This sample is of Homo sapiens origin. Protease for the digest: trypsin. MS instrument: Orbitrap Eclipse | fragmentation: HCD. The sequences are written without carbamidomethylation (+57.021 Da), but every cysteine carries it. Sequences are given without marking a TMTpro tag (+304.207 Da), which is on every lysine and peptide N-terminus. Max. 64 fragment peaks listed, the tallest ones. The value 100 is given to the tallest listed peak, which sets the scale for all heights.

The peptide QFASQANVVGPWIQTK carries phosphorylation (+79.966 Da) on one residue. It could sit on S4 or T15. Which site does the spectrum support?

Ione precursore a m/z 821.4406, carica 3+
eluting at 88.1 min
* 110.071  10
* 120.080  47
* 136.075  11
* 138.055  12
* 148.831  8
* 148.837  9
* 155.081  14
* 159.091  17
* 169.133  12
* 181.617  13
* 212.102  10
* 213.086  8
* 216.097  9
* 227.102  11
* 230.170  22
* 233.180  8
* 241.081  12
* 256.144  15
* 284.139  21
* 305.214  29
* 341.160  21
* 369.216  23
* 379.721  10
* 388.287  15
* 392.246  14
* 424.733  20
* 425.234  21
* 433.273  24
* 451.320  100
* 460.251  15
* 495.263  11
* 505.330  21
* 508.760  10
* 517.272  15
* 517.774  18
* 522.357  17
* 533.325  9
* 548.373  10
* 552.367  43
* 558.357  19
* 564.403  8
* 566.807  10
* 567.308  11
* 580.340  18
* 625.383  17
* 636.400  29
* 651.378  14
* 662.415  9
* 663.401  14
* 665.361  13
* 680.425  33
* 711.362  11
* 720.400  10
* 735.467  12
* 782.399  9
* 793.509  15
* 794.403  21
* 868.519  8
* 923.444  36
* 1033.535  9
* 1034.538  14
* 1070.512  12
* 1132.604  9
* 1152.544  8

The ion evidence from y2 at 552.367, y3 at 680.425 and y4 at 793.509 matches a modified S4 and not a modification on T15. The site turns out to be S4: QFAS[+79.9663]QANVVGPWIQTK.

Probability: 99%
Fragment assignments:
120.08 imm(F)
159.09 imm(W)
305.21 intact tag
341.16 int(GPW)
433.27 b1
451.32 y1
552.37 y2
580.34 b2
651.38 b3
662.42 y3-H2O
663.40 y3-NH3
680.43 y3
720.40 b4-H3PO4
793.51 y4
1033.54 b7-H3PO4
1132.60 b8-H3PO4